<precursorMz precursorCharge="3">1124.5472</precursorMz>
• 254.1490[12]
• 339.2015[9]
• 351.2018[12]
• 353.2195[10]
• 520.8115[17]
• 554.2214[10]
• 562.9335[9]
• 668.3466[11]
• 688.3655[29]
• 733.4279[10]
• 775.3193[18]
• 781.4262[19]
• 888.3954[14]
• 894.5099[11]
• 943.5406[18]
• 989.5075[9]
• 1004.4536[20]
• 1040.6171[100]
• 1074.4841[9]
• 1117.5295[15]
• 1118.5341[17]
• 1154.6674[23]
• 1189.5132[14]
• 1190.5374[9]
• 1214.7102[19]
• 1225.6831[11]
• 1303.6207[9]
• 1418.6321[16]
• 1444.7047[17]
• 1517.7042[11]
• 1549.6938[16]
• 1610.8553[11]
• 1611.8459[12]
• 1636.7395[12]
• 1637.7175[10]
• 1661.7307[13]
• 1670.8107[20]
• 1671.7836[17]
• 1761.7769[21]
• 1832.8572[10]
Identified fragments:
m/z 733.4279: y6
m/z 1040.6171: y9 +PPL
m/z 520.8115: y9++
m/z 1154.6674: y10 +N
m/z 1225.6831: y11 +A
m/z 1610.8553: y15
m/z 1004.4536: b9
m/z 1117.5295: b10 +I
m/z 1303.6207: b11 +W
m/z 1418.6321: b12 +D
m/z 1517.7042: b13 +V
m/z 1761.7769: b15 +ED
m/z 1118.5341: prec-H2O+++
m/z 668.3466: internal-PPLC[Carbamidomethyl]SI
m/z 1611.8459: y15 iso1
Rank 1: TKPGC[Carbamidomethyl]SMLEIWDVEDPSNSANPPLC[Carbamidomethyl]SILLK
Conf.: probable, 90%
Formula: C146H235N37O48S3
Monoisotopic mass: 3370.6247 Da
Precursor error: -1.5 ppm
Explained intensity: 47%
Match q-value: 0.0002
Source protein: Dpy-19 like 2 (DPY19L2, A0AC11DVV0)
Residues: 723-752
Species: Ovis aries
Observed mass: 3370.620 Da
Stretches of unproven order: T1-E9, E14-D15, P16-S19, P22-L24, C25-K30

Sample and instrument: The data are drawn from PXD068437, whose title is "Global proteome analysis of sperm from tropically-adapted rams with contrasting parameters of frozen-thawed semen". The biological material was derived from Ovis aries. Label-free shotgun proteomics of sperm from tropically adapted hair rams classified as high or low semen freezability based on the loss of post-thaw motility. Each ram contributed two pooled sperm samples, from odd- and even-numbered collection days, each run in technical duplicate. The aim was to find proteins linked to sperm cryotolerance. Sample conditions: strain: hair sheep. Digest: trypsin. These spectra were measured on Q Exactive Plus.